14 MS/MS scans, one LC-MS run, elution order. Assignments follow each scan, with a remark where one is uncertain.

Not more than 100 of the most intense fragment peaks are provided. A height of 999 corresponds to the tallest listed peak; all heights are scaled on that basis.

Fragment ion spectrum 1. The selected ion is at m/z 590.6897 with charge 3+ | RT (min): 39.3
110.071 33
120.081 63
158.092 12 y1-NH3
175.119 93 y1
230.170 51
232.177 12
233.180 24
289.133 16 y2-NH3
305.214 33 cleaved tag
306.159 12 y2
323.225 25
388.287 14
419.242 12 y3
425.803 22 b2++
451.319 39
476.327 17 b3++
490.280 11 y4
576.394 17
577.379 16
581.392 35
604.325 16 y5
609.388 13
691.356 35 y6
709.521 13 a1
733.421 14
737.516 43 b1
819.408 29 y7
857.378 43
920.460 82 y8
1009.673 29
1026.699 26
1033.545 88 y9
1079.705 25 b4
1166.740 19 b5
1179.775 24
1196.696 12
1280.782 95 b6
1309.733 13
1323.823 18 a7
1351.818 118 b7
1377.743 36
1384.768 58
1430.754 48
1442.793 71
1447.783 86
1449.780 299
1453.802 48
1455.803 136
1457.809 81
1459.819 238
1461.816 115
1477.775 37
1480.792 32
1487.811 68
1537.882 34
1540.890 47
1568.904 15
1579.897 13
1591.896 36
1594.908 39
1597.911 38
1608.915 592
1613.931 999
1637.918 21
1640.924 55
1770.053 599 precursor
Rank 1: (+304.21)-K(+304.21)ITQSNAIMR
Estimated probability: 0.90

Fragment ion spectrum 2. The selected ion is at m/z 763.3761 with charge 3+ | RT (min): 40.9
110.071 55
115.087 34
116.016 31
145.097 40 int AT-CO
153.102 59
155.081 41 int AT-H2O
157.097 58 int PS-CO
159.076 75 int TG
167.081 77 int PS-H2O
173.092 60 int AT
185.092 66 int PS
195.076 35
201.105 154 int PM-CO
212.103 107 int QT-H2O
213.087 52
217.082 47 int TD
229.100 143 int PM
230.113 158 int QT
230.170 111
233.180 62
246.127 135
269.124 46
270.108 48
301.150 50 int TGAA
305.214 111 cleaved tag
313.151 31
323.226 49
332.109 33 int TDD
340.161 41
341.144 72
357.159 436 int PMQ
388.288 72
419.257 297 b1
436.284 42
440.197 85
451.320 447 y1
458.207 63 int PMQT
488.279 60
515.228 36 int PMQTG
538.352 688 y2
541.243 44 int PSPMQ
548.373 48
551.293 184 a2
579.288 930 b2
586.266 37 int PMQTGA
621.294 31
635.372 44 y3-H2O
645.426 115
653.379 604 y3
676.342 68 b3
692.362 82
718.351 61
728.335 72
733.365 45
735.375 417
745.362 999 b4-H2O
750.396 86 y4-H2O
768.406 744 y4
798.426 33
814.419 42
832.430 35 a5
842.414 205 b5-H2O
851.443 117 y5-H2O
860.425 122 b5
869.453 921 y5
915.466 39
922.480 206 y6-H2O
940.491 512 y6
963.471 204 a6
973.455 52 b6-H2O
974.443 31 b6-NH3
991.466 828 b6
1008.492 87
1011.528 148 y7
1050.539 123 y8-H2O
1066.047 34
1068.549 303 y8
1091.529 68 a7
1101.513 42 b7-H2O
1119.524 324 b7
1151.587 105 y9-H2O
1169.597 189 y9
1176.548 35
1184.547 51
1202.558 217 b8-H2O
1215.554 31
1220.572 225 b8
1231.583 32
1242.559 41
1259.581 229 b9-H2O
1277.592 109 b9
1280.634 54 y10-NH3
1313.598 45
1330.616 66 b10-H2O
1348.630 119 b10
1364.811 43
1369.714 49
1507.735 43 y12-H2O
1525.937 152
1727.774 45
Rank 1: (+304.21)-NC(+57.02)PSPMQTGAATDDSK(+304.21)
Estimated probability: 0.99

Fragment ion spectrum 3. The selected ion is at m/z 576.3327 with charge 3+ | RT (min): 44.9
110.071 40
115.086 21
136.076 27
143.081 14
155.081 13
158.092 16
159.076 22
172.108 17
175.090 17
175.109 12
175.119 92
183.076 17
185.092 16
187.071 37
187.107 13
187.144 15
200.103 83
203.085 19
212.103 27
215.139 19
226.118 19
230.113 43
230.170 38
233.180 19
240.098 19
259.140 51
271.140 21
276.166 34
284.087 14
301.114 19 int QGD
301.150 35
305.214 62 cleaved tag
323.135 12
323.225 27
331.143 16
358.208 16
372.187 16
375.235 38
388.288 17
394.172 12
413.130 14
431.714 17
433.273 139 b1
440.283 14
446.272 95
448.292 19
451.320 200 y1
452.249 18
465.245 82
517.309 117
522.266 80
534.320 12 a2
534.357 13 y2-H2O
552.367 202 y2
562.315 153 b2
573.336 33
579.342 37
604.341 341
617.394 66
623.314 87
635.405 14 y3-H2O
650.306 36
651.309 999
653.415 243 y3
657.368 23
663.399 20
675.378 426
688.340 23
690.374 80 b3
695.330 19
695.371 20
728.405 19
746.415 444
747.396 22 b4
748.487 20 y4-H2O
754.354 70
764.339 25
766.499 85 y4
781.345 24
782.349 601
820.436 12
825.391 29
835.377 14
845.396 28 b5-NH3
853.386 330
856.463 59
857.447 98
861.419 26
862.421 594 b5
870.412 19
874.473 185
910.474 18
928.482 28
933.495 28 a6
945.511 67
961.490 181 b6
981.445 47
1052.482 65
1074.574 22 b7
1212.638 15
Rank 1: (+304.21)-QEQGDVLTTK(+304.21)
Estimated probability: 0.99

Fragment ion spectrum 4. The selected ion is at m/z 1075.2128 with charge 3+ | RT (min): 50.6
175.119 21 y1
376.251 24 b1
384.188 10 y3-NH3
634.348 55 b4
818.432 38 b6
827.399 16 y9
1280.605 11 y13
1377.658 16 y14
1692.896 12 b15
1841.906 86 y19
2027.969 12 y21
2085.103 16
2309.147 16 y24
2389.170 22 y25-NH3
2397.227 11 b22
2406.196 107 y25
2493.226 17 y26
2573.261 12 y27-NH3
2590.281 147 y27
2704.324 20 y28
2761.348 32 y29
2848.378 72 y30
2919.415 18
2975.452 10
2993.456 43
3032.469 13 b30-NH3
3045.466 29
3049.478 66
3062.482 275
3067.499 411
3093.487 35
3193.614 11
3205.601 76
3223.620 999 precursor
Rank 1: (+304.21)-ASGNPSPPALGEGPRPGPPPC(+57.02)VPSGGGAPER
Estimated probability: 0.90

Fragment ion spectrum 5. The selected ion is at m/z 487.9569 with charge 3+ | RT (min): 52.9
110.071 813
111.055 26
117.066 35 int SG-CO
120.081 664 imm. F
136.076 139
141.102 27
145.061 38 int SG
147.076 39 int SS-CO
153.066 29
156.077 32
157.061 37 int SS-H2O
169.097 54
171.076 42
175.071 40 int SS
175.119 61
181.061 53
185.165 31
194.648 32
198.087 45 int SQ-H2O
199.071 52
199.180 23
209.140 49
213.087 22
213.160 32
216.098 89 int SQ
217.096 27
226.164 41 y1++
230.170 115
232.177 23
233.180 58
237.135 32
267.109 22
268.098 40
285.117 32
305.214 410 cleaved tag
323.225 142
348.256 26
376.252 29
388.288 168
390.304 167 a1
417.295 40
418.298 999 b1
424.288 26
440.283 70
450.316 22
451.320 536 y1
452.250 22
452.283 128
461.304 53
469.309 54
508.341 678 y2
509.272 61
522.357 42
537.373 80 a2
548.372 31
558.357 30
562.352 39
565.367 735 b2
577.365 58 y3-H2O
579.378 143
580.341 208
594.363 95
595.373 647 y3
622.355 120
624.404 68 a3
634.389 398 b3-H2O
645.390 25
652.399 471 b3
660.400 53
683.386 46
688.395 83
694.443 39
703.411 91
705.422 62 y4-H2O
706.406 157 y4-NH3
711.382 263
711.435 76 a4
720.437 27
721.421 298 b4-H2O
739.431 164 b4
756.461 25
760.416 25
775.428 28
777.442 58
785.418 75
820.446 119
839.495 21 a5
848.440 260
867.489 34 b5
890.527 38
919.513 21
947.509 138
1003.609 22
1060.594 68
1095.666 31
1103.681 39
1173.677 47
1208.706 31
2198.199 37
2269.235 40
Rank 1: (+304.21)-LFSSQSGK(+304.21)
Estimated probability: 0.99

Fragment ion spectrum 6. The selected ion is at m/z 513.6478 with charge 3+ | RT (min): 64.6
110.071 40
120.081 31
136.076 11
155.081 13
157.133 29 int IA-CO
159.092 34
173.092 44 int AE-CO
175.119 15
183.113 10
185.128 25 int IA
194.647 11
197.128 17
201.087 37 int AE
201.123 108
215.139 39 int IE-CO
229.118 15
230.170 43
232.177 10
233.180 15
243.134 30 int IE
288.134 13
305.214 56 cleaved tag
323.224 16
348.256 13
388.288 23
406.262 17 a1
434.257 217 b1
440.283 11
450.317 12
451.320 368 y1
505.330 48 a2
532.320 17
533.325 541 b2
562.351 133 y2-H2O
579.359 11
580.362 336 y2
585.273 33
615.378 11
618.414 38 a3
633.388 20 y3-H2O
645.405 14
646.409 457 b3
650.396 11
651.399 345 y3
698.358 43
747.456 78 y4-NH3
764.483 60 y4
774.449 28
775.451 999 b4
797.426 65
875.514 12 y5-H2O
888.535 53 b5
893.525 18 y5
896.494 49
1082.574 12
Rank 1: (+304.21)-EVIEIAEK(+304.21)
Estimated probability: 0.99

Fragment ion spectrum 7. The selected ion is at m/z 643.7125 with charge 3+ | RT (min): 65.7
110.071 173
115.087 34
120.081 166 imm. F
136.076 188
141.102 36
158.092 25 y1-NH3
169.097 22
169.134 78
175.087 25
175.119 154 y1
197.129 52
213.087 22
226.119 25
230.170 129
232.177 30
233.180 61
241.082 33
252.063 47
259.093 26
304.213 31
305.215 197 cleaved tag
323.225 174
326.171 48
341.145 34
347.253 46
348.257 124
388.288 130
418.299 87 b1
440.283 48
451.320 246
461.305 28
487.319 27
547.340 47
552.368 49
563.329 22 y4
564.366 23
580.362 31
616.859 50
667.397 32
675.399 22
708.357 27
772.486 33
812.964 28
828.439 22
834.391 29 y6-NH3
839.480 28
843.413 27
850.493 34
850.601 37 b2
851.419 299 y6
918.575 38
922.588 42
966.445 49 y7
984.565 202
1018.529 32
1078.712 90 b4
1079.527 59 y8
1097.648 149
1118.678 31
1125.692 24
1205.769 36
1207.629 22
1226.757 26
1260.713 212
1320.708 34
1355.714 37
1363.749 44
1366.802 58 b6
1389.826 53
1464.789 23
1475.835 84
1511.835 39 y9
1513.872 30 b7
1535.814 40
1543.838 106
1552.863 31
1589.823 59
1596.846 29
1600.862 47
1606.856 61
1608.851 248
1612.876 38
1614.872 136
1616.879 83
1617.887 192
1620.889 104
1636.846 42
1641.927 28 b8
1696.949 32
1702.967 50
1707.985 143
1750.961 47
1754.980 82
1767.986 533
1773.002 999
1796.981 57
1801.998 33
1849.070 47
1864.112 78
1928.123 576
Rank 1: (+304.21)-LK(+304.21)LDQC(+57.02)FQLR
Estimated probability: 0.90

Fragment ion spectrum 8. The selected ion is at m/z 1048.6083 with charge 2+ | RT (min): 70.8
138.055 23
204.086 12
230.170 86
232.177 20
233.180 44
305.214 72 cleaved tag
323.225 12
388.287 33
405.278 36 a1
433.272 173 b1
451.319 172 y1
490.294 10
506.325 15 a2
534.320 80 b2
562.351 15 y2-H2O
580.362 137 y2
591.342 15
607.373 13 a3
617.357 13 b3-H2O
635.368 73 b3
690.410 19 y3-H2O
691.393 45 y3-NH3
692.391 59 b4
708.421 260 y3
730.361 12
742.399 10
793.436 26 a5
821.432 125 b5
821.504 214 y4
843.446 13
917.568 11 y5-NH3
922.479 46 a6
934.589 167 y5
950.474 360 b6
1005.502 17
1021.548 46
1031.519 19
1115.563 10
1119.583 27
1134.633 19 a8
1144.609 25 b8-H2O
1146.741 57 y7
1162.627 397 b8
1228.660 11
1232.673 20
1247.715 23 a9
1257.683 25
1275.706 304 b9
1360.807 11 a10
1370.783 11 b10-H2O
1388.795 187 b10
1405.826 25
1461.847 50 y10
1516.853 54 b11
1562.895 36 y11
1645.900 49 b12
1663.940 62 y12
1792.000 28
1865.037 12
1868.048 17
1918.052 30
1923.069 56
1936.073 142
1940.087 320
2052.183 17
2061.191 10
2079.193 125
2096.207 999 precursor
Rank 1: (+304.21)-QTTGEEVLLIQEK(+304.21)
Estimated probability: 0.99

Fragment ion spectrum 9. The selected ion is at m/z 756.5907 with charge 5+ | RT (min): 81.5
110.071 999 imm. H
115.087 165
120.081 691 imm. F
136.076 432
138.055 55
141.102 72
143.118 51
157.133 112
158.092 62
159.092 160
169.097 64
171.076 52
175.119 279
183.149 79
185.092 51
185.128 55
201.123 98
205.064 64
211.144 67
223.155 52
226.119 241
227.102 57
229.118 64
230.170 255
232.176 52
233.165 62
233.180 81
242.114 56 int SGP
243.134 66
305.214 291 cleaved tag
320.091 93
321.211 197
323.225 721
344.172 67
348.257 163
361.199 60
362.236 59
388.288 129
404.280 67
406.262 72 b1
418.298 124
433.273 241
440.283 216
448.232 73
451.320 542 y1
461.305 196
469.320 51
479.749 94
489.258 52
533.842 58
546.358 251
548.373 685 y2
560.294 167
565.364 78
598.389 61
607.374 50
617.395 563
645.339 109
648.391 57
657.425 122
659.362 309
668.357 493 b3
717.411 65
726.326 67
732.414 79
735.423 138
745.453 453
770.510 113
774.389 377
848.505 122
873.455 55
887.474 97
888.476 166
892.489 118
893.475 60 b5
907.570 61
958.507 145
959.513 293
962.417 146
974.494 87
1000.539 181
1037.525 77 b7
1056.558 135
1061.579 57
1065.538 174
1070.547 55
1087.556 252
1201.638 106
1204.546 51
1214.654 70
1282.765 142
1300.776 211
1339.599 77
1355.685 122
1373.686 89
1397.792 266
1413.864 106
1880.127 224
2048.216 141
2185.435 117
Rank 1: (+304.21)-TFDPQSGPQNSSDILEHTDITTGSDLGIPK(+304.21)
Estimated probability: 0.60
Apparently also in the isolation window: (+304.21)-QLAQM(+15.99)GDLEAIDVAQWR (3+), giving 175.12: y1; 361.20: y2; 489.26: y3; 546.36: b2; 560.29: y4; 617.40: b3; 659.36: y5; 745.45: b4; 774.39: y6; 887.47: y7; 892.49: b5; 958.51: y8; 1087.56: y9

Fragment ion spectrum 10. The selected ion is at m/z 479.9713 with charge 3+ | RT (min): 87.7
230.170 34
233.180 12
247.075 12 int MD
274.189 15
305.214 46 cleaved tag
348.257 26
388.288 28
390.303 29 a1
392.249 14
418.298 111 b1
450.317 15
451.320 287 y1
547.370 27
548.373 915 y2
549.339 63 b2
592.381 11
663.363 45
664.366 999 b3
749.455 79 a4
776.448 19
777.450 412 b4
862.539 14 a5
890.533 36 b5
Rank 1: (+304.21)-LMDLLPK(+304.21)
Estimated probability: 0.99

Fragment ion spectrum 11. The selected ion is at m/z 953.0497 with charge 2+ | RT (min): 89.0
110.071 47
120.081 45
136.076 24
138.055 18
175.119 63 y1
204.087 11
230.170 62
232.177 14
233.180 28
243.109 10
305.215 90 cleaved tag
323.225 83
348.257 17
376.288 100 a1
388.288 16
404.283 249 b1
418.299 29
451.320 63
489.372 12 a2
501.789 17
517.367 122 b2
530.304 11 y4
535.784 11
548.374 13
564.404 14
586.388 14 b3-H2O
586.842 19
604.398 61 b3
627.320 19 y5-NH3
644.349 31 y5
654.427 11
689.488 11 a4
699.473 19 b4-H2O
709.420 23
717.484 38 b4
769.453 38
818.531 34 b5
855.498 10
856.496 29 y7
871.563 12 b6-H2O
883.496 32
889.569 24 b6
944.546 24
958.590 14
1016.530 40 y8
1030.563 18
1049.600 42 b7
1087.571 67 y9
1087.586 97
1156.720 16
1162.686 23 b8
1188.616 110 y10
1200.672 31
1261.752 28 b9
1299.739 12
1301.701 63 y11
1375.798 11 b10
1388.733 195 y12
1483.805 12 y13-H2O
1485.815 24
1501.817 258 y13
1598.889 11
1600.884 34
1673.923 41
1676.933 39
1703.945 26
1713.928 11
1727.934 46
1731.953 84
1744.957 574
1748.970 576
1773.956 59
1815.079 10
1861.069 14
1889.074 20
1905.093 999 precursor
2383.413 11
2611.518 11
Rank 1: (+304.21)-VISLTAC(+57.02)LVNQNLR
Estimated probability: 0.99

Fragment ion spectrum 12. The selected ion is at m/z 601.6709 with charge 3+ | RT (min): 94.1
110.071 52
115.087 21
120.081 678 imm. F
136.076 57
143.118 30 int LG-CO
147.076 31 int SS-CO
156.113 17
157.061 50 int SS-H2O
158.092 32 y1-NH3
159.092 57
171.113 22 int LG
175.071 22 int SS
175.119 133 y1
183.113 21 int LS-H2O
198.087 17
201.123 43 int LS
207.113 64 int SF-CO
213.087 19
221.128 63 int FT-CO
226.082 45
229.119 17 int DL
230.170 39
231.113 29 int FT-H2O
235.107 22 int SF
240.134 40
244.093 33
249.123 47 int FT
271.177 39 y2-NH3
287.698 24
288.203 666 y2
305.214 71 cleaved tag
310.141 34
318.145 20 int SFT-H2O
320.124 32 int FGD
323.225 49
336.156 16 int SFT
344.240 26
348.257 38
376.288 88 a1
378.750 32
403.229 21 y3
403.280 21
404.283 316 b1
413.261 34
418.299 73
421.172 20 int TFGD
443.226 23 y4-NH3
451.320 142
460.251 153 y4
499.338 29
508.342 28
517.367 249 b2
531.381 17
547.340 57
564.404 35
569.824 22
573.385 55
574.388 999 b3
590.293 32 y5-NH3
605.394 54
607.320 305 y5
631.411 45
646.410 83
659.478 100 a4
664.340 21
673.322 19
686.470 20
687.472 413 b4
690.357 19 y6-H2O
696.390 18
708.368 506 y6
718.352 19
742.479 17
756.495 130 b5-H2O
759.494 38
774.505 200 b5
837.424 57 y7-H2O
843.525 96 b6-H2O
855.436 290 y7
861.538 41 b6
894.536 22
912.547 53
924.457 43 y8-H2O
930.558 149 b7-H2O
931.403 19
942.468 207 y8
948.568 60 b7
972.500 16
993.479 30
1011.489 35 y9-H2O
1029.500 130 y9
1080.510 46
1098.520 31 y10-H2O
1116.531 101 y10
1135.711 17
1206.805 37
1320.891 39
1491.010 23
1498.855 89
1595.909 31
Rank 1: (+304.21)-VLGLSSSFTFGDLR
Estimated probability: 0.99

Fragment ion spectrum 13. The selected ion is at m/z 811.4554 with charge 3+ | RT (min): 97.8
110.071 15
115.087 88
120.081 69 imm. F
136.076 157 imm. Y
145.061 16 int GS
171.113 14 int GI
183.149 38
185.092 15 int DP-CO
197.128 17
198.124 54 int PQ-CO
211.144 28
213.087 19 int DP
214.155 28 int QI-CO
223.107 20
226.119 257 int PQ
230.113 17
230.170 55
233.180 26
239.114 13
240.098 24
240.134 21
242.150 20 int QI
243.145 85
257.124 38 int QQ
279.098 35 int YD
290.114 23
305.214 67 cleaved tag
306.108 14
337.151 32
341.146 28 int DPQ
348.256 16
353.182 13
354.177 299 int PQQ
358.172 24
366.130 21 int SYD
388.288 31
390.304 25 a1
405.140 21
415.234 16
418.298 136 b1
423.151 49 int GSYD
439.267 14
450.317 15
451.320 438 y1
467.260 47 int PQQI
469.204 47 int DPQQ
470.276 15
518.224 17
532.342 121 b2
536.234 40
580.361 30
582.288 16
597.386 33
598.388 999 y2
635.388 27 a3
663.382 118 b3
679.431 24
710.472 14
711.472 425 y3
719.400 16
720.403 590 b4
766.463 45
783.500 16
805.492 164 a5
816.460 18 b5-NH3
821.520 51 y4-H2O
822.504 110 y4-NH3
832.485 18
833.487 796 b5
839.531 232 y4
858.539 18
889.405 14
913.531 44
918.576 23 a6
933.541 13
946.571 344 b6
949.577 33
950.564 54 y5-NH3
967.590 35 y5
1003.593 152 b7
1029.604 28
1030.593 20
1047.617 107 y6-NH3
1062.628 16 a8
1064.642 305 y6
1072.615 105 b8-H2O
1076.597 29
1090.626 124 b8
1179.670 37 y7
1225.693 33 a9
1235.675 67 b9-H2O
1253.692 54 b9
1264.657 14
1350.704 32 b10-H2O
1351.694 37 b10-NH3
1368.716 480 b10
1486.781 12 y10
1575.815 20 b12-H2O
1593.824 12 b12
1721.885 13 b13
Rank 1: (+304.21)-LNMGILGSYDPQQIFK(+304.21)
Estimated probability: 0.99

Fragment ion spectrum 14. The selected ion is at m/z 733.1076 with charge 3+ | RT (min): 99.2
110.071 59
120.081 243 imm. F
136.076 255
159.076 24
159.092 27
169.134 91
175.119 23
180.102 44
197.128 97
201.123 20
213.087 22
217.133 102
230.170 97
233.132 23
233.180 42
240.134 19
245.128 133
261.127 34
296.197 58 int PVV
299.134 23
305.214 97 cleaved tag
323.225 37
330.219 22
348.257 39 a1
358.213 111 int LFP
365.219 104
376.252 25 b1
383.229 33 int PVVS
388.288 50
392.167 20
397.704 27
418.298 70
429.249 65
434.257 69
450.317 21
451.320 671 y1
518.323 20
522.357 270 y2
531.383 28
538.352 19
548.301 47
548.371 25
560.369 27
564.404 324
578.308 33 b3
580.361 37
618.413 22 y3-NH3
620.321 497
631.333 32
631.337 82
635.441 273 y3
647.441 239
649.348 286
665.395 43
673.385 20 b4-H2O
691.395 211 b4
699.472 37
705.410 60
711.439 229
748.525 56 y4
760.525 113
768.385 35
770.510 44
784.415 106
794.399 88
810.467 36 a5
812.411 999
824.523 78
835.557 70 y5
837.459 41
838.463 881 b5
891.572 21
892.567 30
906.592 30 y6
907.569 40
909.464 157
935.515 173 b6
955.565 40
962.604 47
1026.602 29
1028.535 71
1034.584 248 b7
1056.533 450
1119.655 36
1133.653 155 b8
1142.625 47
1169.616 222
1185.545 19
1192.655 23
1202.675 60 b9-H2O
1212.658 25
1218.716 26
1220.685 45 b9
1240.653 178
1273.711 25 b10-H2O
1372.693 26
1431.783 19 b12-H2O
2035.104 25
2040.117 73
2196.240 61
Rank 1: (+304.21)-ADSLFPVVSAASIIAK(+304.21)
Estimated probability: 0.99
Apparently also in the isolation window: (+304.21)-ENTYPFLAMIM(+15.99)LK(+304.21) (3+), giving 548.30: b2; 564.40: y2; 649.35: b3; 711.44: y3; 812.41: b4; 824.52: y4; 909.46: b5; 955.57: y5; 1026.60: y6; 1056.53: b6; 1169.62: b7; 1240.65: b8

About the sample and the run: The sample was obtained from Rattus norvegicus. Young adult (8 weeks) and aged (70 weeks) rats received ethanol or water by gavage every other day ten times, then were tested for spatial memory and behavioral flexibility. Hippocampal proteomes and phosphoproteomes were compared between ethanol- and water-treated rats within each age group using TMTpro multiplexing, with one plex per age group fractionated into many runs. Recorded for this sample: material: hippocampus; time: young adult (8 weeks old at start); tmt mix: ethanol gavage and water gavage rats; fraction: 19. Enzymatic digestion was performed using trypsin. Spectra were acquired on Q Exactive HF.